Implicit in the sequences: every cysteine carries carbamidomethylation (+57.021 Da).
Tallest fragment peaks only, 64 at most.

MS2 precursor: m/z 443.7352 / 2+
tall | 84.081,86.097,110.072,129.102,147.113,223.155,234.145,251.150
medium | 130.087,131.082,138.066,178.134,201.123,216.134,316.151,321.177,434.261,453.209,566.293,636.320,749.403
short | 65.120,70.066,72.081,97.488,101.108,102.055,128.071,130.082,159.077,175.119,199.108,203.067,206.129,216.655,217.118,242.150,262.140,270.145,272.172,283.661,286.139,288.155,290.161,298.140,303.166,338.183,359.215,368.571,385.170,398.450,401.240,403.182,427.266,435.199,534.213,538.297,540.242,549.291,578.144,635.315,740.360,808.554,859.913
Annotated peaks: y1 +K = 147.113 | y2 +S = 234.145 | y3 +S = 321.177 | y4 +I = 434.261 | y5 +D = 549.291 | y6 +S = 636.320 | y7 +L = 749.403 | b2 +HL = 251.150 | b3 +S = 338.183 | b4 +D = 453.209 | b5 +I = 566.293 | b7 +SS = 740.360 | y1-H2O = 129.102 | y1-NH3 = 130.087 | y2-H2O = 216.134 | y2-NH3 = 217.118 | y3-H2O = 303.166 | b4-H2O = 435.199 | b6-H2O = 635.315 | a2 = 223.155 | a5 = 538.297 | int LS = 201.123 | int SD = 203.067 | int ISS-H2O = 270.145 | int ISS = 288.155 | int LSD-H2O = 298.140 | int LSD = 316.151 | int SDIS = 403.182 | immonium K-NH3 = 84.081 | immonium L/I = 86.097 | immonium K = 101.108 | immonium H = 110.072
Interpretation: HLSDISSK (40%); alternatively HLSIDSSK (35%)
These differ by one swap of neighbours.

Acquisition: The sample: organism: Pleuromamma xiphias; material: whole body (single copepod); setting: open ocean, subtropical Atlantic, plankton tow. Enzyme used for proteolysis: trypsin. Spectra from Q Exactive, fragmentation method HCD.